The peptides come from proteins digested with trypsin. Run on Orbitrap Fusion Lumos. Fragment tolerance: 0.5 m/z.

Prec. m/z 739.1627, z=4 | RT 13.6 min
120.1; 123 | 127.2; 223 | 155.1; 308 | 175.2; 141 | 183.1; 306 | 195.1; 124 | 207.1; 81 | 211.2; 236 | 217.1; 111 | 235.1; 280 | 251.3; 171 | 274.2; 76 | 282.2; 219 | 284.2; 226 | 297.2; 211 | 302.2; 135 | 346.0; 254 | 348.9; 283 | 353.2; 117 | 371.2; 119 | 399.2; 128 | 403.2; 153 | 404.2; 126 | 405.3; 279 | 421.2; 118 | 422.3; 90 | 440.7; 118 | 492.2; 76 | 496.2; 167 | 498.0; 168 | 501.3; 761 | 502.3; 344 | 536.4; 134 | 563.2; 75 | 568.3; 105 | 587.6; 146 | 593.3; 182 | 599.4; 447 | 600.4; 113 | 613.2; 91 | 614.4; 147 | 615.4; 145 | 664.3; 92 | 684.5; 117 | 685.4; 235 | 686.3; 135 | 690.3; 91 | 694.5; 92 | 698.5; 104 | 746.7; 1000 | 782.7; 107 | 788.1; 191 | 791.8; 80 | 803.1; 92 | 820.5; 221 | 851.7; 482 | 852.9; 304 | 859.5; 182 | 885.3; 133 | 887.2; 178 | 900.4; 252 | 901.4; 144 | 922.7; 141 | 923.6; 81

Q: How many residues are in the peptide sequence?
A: A total of 29 residues.

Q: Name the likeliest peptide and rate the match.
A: GPFPPPPPLPLAAPLPHSVPDSSALPTKR (prob. 0.99)

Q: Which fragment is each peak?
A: imm. F at 120.1, a2 at 127.2, b2 at 155.1, y1 at 175.2, y4++ at 251.3, a3 at 274.2, b3 at 302.2, a4 at 371.2, b4 at 399.2, y3 at 404.2, b5 at 496.2, y4 at 501.3, y4 isotope at 502.3, y10++ at 536.4, b6 at 593.3, y5 at 614.4, y6 at 685.4, y6 isotope at 686.3, b7 at 690.3, y14++ at 746.7, y15++ at 803.1, y16++ at 851.7, y8 at 859.5, y17++ at 887.2, b9 at 900.4, b9 isotope at 901.4, y18++ at 922.7

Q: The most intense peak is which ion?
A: Ion y14++ is the peak at m/z 746.7: the last 14 residues (PHSVPDSSALPTKR), charge 2+.